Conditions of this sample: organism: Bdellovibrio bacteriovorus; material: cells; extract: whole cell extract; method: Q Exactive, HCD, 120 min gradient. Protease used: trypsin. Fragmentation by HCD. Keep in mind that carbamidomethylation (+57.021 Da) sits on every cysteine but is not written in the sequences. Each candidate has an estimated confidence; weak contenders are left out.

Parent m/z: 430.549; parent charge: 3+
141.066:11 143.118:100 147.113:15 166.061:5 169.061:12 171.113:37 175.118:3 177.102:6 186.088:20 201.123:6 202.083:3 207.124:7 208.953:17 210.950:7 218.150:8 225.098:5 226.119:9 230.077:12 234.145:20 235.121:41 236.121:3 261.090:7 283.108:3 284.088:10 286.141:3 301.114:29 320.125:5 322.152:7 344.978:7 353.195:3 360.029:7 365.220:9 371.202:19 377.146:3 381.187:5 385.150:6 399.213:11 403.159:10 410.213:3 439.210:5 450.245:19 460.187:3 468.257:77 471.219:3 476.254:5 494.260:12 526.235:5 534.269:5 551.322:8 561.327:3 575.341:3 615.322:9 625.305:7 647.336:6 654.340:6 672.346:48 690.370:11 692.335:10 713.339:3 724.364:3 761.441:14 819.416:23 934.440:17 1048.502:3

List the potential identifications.
AVANDFGFPHSK
Chance of being right: 99%

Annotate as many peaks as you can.
143.118 = a2 | 468.257 = y4 | 672.346 = y6 | 235.121 = internal-PH | 171.113 = b2 | 301.114 = internal-AND | 819.416 = y7 | 186.088 = internal-AN | 234.145 = y2 | 371.202 = y3 | 450.245 = y4-H2O | 934.440 = y8 | 147.113 = y1 | 230.077 = internal-ND | 615.322 = y5 | 226.119 = y4-NH3^2 | 207.124 = internal-PH-CO | 322.152 = internal-PHS | 654.340 = y6-H2O | 177.102 = y3-H2O^2 | 225.098 = internal-HS | 439.210 = internal-GFPH | 320.125 = internal-DFG | 202.083 = internal-ND-CO | 410.213 = y7^2 | 353.195 = y3-H2O | 377.146 = internal-NDF | 471.219 = b5

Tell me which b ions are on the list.
b2 and b5.

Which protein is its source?
DNA mismatch repair protein MutS (B9G79_04695, A0A1Z3N612, Bdellovibrio bacteriovorus), residues 418 to 429.

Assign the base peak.
The peak at m/z 143.118 belongs to a2, i.e. the first 2 residues (AV), charge 1+, minus CO.

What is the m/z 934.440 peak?
Peak m/z 934.440 -> y8: the last 8 residues (DFGFPHSK), charge 1+.